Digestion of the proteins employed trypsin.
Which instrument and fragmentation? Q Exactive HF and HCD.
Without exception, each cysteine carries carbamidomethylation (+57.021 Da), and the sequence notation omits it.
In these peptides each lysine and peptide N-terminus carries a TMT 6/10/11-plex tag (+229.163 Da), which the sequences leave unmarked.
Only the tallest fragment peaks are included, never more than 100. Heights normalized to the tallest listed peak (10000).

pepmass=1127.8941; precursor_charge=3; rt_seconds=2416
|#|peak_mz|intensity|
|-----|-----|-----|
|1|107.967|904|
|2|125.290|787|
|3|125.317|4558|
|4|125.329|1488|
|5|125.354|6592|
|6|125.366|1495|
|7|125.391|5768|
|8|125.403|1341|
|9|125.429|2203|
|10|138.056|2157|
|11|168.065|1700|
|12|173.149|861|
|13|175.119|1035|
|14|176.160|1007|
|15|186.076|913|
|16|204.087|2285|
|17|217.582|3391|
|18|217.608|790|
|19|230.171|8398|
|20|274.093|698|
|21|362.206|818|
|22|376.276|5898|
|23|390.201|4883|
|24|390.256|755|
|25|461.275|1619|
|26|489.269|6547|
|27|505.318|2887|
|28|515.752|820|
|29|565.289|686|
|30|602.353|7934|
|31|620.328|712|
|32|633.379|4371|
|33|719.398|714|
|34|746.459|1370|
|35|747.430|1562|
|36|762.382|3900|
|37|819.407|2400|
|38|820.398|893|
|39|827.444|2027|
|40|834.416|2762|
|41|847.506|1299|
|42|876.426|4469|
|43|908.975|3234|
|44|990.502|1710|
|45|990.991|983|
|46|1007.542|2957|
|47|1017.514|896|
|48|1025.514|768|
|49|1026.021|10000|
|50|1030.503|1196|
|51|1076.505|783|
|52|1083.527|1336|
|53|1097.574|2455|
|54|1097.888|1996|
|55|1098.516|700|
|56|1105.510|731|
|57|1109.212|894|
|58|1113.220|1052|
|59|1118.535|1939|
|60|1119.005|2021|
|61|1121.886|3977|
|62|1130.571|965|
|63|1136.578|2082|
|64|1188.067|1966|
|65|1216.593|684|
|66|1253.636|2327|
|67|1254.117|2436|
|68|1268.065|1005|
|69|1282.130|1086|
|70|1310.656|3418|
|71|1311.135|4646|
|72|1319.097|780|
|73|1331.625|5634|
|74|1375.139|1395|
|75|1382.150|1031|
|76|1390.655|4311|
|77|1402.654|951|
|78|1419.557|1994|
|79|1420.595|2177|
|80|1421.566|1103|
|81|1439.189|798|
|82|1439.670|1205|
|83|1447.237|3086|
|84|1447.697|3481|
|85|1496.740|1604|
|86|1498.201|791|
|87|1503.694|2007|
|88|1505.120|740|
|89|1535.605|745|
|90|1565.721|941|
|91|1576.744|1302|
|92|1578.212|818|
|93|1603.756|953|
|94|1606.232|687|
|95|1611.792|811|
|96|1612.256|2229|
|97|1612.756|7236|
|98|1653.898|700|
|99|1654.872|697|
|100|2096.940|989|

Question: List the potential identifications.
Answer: CVICGGPGVSDAYYCKECTIQEK
Reliability: very high, 99%

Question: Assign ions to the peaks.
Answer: intact tag 230.171 | a1 362.206 | y1 376.276 | b1 390.201 | a2 461.275 | b2 489.269 | y2 505.318 | b3 602.353 | y3 633.379 | y4 746.459 | y8++ 747.430 | b4 762.382 | b5 819.407 | y9++ 827.444 | y5 847.506 | b6 876.426 | y10++ 908.975 | y11++ 990.502 | y6 1007.542 | y12-NH3++ 1017.514 | y12++ 1026.021 | b8 1030.503 | y13++ 1083.527 | y14-NH3++ 1118.535 | p-H2O+++ 1121.886 | y7 1136.578 | b17++ 1188.067 | b10 1216.593 | y17++ 1253.636 | b18++ 1268.065 | y18++ 1282.130 | y19++ 1310.656 | b11 1331.625 | b20++ 1375.139 | y20-NH3++ 1382.150 | y20++ 1390.655 | b12 1402.654 | b21++ 1439.189 | y22++ 1496.740 | b22++ 1503.694 | b13 1565.721 | y9 1653.898

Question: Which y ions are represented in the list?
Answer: y1, y2, y3, y4, y5, y6, y7, y8, y9, y10, y11, y12, y13, y17, y18, y19, y20 and y22.

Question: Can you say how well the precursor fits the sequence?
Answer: The expected m/z is 1127.8900, making the error +3.6 ppm.

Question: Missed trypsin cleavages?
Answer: Missed sites: 1, after K16.

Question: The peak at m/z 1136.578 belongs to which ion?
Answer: Ion y7 is the peak at m/z 1136.578: the last 7 residues (ECTIQEK), charge 1+.